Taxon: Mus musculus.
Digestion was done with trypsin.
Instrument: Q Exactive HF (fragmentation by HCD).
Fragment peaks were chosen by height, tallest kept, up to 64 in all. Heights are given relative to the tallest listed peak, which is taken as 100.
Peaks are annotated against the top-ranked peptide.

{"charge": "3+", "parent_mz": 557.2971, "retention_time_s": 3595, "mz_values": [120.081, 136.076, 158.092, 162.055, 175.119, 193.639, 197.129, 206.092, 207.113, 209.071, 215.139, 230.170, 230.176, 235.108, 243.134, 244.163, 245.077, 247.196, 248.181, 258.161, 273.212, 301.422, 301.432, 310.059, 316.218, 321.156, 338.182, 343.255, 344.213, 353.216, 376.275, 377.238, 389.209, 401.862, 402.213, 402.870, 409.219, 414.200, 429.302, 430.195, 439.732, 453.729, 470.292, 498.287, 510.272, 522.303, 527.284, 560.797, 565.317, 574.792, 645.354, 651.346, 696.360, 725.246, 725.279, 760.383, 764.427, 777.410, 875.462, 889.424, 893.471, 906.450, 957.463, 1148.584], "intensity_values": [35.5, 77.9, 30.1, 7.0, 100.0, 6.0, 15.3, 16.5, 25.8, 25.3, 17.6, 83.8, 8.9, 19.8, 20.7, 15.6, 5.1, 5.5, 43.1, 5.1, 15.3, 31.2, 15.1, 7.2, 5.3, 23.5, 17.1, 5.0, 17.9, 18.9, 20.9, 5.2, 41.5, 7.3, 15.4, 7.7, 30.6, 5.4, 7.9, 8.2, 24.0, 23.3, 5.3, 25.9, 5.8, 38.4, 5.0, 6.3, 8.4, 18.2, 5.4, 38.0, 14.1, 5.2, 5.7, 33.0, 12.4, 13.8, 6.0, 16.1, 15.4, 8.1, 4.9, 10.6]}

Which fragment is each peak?
175.12	y1
338.18	y2
409.22	y3
522.30	y4
651.35	y5
764.43	y6
893.47	y7
193.64	b1(2+)
258.16	b2(2+)
777.41	b4
389.21	b4(2+)
906.45	b5
453.73	b5(2+)
510.27	b6(2+)
1148.58	b7
574.79	b7(2+)
158.09	y1-NH3
321.16	y2-NH3
875.46	y7-H2O
498.29	b2-NH3
645.35	b3-NH3
760.38	b4-NH3
889.42	b5-NH3
207.11	AY-CO internal
215.14	EI-CO internal
235.11	AY internal
243.13	EI internal
245.08	DE internal
120.08	immonium F
136.08	immonium Y
230.17	intact tag

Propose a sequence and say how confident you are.
[+229.1629]-REFDEIELAYR, probability 0.99

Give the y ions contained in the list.
y1, y2, y3, y4, y5, y6 and y7.

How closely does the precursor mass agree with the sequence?
The error is +1.2 ppm, given a calculated m/z of 557.2964.

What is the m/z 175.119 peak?
Identity of m/z 175.119: y1 - the last residue (R), charge 1+.